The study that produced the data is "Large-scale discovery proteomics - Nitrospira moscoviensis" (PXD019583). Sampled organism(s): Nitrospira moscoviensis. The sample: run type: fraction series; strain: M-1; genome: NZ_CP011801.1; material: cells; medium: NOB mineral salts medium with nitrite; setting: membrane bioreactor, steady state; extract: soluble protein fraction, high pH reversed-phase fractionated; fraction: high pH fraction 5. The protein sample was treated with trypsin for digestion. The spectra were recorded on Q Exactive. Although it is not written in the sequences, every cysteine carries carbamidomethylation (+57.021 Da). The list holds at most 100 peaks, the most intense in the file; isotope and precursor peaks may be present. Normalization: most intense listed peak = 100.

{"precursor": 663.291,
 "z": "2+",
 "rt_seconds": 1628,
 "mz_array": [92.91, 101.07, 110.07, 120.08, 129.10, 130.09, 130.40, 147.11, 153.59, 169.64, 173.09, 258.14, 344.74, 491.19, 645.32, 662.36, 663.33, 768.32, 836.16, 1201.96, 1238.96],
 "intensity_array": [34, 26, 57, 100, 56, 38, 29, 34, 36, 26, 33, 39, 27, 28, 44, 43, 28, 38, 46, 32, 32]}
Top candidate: ATFTHMACMQK
Conf.: 90%
Alternative assignments: none found
Mods: only the fixed ones | Formula: C55H88N16O16S3 | Calculated monoisotopic mass: 1324.5726 Da | Intensity explained: 51% | Backbone bonds with an ion: 3 of 10 | Protein: Bifunctional chorismate mutase/prephenate dehydratase (pheA, A0A0K2G777) | Species: Nitrospira moscoviensis | Measured neutral mass: 1324.567 Da | Order taken from the database: A1-T2, F3-H5, M6-Q10
Marked peaks: {"101.07": "immonium Q", "110.07": "immonium H", "120.08": "immonium F", "129.10": "y1-H2O", "130.09": "y1-NH3", "147.11": "y1", "173.09": "b2", "258.14": "y2-NH3", "768.32": "y6"}